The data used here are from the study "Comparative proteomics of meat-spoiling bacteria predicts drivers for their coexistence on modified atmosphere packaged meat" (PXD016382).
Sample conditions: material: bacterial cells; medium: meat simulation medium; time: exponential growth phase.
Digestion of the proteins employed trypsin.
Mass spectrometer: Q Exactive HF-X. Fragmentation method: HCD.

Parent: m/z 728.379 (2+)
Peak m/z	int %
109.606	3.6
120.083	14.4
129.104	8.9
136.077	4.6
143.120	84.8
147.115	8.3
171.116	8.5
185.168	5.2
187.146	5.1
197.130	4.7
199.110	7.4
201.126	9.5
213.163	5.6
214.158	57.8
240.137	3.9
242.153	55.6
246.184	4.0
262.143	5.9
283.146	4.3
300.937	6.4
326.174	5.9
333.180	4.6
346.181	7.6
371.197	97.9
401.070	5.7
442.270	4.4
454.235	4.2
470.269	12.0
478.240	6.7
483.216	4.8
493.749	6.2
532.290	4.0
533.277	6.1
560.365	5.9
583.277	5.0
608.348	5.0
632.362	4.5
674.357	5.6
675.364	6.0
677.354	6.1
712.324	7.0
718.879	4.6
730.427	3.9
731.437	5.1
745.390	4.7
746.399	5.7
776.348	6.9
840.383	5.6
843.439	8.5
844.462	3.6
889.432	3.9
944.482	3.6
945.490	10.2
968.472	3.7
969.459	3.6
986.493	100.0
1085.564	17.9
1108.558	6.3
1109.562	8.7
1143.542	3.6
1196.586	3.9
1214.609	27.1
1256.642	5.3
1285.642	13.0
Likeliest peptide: (cam)-IAEVPLNEEEQK, favoured, 80%
Annotation:
y8 986.493
b3 371.197
a1 143.120
a2 214.158
b2 242.153
y10 1214.609
y9 1085.564
y11 1285.642
b4 470.269
y1-H2O 129.104
b1 171.116
y1 147.115
internal-PLNEEE 712.324
y6 776.348
y8^2 493.749
internal-EVP 326.174
internal-PLNEE 583.277
internal-VP 197.130
a4 442.270
internal-PLNE 454.235
y10-H2O 1196.586
y7 889.432
y8-H2O 968.472
y8-NH3 969.459